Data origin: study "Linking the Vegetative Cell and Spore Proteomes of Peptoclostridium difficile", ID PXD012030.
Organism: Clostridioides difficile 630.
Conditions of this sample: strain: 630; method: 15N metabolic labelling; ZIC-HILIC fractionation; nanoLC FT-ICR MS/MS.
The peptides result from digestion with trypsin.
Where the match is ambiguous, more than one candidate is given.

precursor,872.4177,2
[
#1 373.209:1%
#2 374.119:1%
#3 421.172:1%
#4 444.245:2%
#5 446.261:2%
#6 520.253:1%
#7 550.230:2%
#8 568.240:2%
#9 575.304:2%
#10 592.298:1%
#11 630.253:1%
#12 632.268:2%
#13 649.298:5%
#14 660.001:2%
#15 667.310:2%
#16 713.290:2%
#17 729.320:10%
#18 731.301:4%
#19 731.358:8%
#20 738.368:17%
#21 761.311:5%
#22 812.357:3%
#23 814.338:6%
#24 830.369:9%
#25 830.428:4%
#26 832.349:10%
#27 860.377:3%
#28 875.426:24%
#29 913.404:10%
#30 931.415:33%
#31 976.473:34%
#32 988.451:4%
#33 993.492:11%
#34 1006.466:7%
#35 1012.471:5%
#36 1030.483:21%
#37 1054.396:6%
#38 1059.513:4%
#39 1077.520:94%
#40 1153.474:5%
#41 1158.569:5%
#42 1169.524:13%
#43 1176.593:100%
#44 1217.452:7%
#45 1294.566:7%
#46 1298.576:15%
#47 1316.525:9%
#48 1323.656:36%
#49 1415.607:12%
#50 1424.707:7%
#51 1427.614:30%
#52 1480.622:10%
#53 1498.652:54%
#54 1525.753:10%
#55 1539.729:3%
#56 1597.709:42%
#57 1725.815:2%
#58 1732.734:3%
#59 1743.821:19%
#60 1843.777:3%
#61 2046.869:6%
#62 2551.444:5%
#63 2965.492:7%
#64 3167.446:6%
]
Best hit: GFDTFVTTHYEEAVK
Probability correct: 0.99
PTMs: none
Formula: C80H114N18O26
Error: +3.3 ppm
Bonds covered: 13 of 14
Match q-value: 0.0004
Protein's organism: Clostridioides difficile
Stretches of unproven order: G1-F2
Annotated peaks:
[
#1 373.209:1% [?]
#2 374.119:1% [?]
#3 421.172:1% [b4]
#4 444.245:2% [?]
#5 446.261:2% [y4]
#6 520.253:1% [?]
#7 550.230:2% [b5-H2O]
#8 568.240:2% [b5]
#9 575.304:2% [y5]
#10 592.298:1% [?]
#11 630.253:1% [?]
#12 632.268:2% [?]
#13 649.298:5% [b6-H2O]
#14 660.001:2% [?]
#15 667.310:2% [b6]
#16 713.290:2% [?]
#17 729.320:10% [?]
#18 731.301:4% [?]
#19 731.358:8% [?]
#20 738.368:17% [y6]
#21 761.311:5% [?]
#22 812.357:3% [?]
#23 814.338:6% [?]
#24 830.369:9% [?]
#25 830.428:4% [?]
#26 832.349:10% [?]
#27 860.377:3% [?]
#28 875.426:24% [y7]
#29 913.404:10% [?]
#30 931.415:33% [?]
#31 976.473:34% [y8]
#32 988.451:4% [b9-H2O]
#33 993.492:11% [?]
#34 1006.466:7% [b9]
#35 1012.471:5% [?]
#36 1030.483:21% [?]
#37 1054.396:6% [?]
#38 1059.513:4% [y9-H2O]
#39 1077.520:94% [y9]
#40 1153.474:5% [?]
#41 1158.569:5% [y10-H2O]
#42 1169.524:13% [b10]
#43 1176.593:100% [y10]
#44 1217.452:7% [?]
#45 1294.566:7% [?]
#46 1298.576:15% [b11]
#47 1316.525:9% [?]
#48 1323.656:36% [y11]
#49 1415.607:12% [?]
#50 1424.707:7% [y12]
#51 1427.614:30% [b12]
#52 1480.622:10% [?]
#53 1498.652:54% [b13]
#54 1525.753:10% [?]
#55 1539.729:3% [y13]
#56 1597.709:42% [b14]
#57 1725.815:2% [?]
#58 1732.734:3% [?]
#59 1743.821:19% [prec]
#60 1843.777:3% [?]
#61 2046.869:6% [?]
#62 2551.444:5% [?]
#63 2965.492:7% [?]
#64 3167.446:6% [?]
]